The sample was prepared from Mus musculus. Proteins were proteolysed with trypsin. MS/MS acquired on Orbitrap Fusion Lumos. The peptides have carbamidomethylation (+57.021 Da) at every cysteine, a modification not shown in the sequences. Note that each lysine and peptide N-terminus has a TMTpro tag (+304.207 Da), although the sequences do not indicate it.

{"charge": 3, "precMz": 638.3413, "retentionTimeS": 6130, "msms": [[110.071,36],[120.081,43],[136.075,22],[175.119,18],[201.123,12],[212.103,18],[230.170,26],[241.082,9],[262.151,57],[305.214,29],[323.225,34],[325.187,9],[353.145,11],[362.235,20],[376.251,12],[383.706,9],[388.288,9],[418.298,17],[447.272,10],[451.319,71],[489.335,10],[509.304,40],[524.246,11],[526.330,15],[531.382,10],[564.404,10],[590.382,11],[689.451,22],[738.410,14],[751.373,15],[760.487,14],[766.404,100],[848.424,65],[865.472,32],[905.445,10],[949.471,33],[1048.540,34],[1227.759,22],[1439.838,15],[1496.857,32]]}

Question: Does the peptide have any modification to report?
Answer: Yes. Reportable: deamidation on N12.

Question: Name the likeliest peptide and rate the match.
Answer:
  GFQEVVTPNIFN(+0.98)SR (98%)

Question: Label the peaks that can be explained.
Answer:
175.119: y1
262.151: y2
524.246: y4
751.373: y6
848.424: y7
949.471: y8
1048.540: y9
362.235: b1
509.304: b2
766.404: b4
865.472: b5
738.410: a4
201.123: internal VT
212.103: internal PN
325.187: internal PNI
120.081: F immonium
305.214: tag ion

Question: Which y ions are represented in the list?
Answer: y1, y2, y4, y6, y7, y8 and y9.

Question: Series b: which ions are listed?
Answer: b1, b2, b4 and b5.